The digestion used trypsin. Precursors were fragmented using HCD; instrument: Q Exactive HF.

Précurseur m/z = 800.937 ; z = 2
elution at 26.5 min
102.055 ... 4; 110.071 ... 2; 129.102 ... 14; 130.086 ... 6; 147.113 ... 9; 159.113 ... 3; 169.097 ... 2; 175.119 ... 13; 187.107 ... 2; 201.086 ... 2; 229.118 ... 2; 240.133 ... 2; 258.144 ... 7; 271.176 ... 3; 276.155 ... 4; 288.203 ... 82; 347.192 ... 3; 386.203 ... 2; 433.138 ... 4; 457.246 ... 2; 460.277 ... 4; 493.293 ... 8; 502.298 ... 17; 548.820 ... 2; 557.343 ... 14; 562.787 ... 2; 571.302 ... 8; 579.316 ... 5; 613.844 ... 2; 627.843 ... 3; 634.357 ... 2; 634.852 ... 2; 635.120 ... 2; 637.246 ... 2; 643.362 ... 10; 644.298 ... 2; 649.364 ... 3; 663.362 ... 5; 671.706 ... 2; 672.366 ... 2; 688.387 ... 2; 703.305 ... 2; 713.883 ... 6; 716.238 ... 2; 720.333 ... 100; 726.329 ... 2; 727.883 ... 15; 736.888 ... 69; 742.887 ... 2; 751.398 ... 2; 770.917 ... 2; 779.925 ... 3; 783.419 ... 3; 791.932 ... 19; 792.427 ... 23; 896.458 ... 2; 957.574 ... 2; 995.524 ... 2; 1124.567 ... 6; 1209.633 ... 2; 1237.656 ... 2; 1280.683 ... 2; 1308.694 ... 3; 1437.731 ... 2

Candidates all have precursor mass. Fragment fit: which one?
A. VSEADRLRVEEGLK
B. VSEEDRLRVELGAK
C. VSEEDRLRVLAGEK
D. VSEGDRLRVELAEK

Option D: VSEGDRLRVELAEK.

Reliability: 99%
Ions assigned: 102.055: imm E, 129.102: y1-H2O, 130.086: y1-NH3, 147.113: y1, 159.113: a2, 169.097: b2-H2O, 187.107: b2, 258.144: y2-H2O, 276.155: y2, 347.192: y3, 457.246: b8^2, 460.277: y4, 557.343: y9^2, 562.787: b10-NH3^2, 571.302: b10^2, 627.843: b11^2, 634.357: y11-H2O^2, 634.852: y11-NH3^2, 643.362: y11^2, 644.298: b6, 663.362: b12^2, 688.387: y6, 727.883: b13^2, 742.887: y13-NH3^2, 751.398: y13^2, 791.932: prec-H2O^2, 792.427: prec-NH3^2, 896.458: b8-NH3, 957.574: y8, 995.524: b9-NH3, 1124.567: b10-NH3, 1237.656: b11-NH3, 1308.694: b12-NH3, 1437.731: b13-NH3